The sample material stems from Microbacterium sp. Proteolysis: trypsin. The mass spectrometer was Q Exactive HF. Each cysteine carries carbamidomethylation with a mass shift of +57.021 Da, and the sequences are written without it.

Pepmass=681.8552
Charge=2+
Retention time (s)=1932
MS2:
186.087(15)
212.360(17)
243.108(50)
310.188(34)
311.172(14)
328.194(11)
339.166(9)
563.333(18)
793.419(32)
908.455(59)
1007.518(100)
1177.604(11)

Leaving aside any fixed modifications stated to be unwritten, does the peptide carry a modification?
The answer is no.

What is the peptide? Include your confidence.
ANGIVDTEPYRK
Match confidence: 0.99

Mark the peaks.
  186.087 b2
  243.108 b3
  339.166 b4-NH3
  563.333 y4
  793.419 y6
  908.455 y7
  1007.518 y8
  1177.604 y10

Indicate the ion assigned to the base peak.
The peak at m/z 1007.518 comes from y8, that is, the last 8 residues (VDTEPYRK), charge 1+.